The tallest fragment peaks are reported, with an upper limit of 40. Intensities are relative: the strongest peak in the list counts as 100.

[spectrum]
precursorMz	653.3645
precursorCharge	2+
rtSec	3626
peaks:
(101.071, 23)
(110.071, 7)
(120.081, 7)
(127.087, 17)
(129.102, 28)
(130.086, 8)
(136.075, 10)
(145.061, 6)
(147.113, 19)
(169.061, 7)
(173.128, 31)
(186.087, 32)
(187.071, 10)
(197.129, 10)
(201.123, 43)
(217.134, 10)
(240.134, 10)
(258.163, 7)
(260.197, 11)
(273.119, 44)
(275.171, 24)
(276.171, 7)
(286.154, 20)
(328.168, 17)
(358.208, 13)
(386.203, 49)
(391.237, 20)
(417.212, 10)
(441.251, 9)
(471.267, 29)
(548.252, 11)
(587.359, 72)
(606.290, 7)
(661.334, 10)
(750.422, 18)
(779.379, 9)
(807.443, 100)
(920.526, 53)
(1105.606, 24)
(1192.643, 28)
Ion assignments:
147.113	y1 +K
260.197	y2 +I
391.237	y3 +M
587.359	y5 +PV
750.422	y6 +Y
807.443	y7 +G
920.526	y8 +I
1105.606	y10 +GQ
1192.643	y11 +S
201.123	b2 +IS
386.203	b4 +GQ
129.102	y1-H2O
130.086	y1-NH3
240.134	b3-H2O
173.128	a2
358.208	a4
145.061	internal-SG
186.087	internal-GQ
197.129	internal-PV
273.119	internal-SGQ
328.168	internal-PVM
417.212	internal-GYPV
441.251	internal-PVMI
101.071	Imm-Q
136.075	Imm-Y
Proposed peptide: ISGQIGYPVMIK
How sure: high, 99%
Mods: none
Elemental formula: C60H100N14O16S
Mass error: -1.4 ppm
Matched intensity: 79%
Organism: Paracoccus denitrificans
Measured neutral mass: 1304.714 Da
Stretches of unproven order: G3-Q4, P8-V9

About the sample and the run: Origin (species): Paracoccus denitrificans SD1. Sample details: material: cells. Cleavage enzyme: trypsin. The peptide ions were fragmented by HCD; the mass spectrometer was Orbitrap Exploris 480.